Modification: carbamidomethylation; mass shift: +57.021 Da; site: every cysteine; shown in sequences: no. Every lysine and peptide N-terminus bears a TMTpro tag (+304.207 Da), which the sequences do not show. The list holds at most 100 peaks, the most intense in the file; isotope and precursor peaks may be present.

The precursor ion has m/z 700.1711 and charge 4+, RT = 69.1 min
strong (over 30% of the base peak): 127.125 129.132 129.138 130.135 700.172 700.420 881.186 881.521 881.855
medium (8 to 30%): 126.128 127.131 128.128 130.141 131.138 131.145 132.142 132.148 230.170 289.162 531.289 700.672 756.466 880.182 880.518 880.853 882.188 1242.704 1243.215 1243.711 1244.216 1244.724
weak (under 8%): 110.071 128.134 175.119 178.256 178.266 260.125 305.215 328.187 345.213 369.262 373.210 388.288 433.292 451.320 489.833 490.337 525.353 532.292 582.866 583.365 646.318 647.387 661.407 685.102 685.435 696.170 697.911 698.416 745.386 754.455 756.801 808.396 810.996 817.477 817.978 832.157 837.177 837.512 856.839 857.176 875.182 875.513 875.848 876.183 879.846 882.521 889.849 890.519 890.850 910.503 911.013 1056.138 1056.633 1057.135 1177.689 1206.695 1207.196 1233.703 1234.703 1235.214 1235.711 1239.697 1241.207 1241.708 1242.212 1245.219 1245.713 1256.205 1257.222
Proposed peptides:
#1 KQLADETLLKVDLENR, 99%
Modified residues: only the fixed ones; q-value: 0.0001; Protein: Lamin-B1 (Lmnb1, P14733); Residues: 183-198; Organism: Mus musculus
What each peak is: 175.119 = y1; 289.162 = y2; 531.289 = y4; 646.318 = y5; 745.386 = y6; 1177.689 = y7; 817.477 = y11^2; 910.503 = y13^2; 369.262 = b1^2; 433.292 = b2^2; 489.833 = b3^2; 525.353 = b4^2; 582.866 = b5^2; 647.387 = b6^2; 697.911 = b7^2; 754.455 = b8^2; 810.996 = b9^2; 685.102 = b10^3; 756.466 = b12^3; 837.177 = b14^3; 875.182 = b15^3; 700.172 = precursor^4; 328.187 = int(VDL); 305.215 = cleaved tag; 126.128 = tag reporter; 127.125 = tag reporter; 127.131 = tag reporter; 128.128 = tag reporter; 128.134 = tag reporter; 129.132 = tag reporter; 129.138 = tag reporter; 130.135 = tag reporter; 130.141 = tag reporter; 131.138 = tag reporter; 131.145 = tag reporter; 132.142 = tag reporter; 132.148 = tag reporter; 490.337 = b3^2 iso1; 532.292 = y4 iso1; 583.365 = b5^2 iso1; 685.435 = b10^3 iso1; 698.416 = b7^2 iso1; 700.420 = precursor^4 iso1; 700.672 = precursor^4 iso2; 756.801 = b12^3 iso1; 817.978 = y11^2 iso1; 837.512 = b14^3 iso1; 875.513 = b15^3 iso1; 875.848 = b15^3 iso2; 876.183 = b15^3 iso3; 911.013 = y13^2 iso1

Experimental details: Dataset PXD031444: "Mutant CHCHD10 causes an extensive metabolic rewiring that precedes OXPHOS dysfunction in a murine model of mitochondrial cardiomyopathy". The sample was sourced from Mus musculus. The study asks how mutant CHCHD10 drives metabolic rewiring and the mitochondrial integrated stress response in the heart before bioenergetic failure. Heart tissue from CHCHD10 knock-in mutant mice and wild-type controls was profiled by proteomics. Experimental condition: material: heart. Enzymatic digestion was performed using trypsin. How were the spectra acquired? On Orbitrap Fusion Lumos, using HCD.